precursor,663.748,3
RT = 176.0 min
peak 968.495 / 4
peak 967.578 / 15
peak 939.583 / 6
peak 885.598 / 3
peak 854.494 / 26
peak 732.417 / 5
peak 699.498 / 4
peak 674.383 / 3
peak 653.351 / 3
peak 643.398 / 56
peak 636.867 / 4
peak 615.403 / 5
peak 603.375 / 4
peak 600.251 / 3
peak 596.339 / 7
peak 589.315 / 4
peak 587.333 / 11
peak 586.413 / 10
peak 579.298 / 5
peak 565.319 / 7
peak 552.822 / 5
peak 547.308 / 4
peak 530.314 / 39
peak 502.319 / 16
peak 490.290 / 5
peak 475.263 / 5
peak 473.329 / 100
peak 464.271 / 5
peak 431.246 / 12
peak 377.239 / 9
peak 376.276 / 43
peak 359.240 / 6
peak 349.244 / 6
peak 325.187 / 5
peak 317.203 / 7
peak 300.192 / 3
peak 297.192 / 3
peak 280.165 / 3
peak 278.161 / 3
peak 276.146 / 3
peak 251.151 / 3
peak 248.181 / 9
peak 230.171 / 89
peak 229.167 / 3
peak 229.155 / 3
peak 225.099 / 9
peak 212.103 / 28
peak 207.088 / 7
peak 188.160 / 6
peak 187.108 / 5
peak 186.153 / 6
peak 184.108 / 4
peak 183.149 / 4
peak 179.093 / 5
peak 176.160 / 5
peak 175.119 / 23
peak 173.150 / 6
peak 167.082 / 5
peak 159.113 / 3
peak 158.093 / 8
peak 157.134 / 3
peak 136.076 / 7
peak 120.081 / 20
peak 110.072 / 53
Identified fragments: [(376.276, "y(1)"), (473.329, "y(2)"), (586.413, "y(3)"), (699.498, "y(4)"), (885.598, "y(6)"), (317.203, "b(1)"), (431.246, "b(3)"), (530.314, "b(4)"), (643.398, "b(5)"), (854.494, "b(7)"), (967.578, "b(8)"), (552.822, "b(9)++"), (596.339, "b(10)++"), (587.333, "b(10)-H2O++"), (636.867, "b(11)-H2O++"), (502.319, "a(4)"), (615.403, "a(5)"), (939.583, "a(8)"), (159.113, "internal SV-CO"), (184.108, "internal PN-CO"), (187.108, "internal SV"), (207.088, "internal HS-H2O"), (212.103, "internal PN"), (225.099, "internal HS"), (251.151, "internal IH"), (300.192, "internal SVL"), (325.187, "internal LPN"), (110.072, "imm. H"), (230.171, "tag ion")]
Possible peptides: {"[TMT6plex]-SGGVLPNIHSVLLPK[TMT6plex]": 0.99}
Molecular formula: C86[13C]8H159N21[15N]2O23
Calculated mass: 1988.2188 Da
Share of listed intensity explained: 74%
Cleavages seen: 12 of 14

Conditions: Organism(s): Emiliania huxleyi. Digest: trypsin. Fragmentation was carried out by HCD, with Q Exactive HF as the instrument.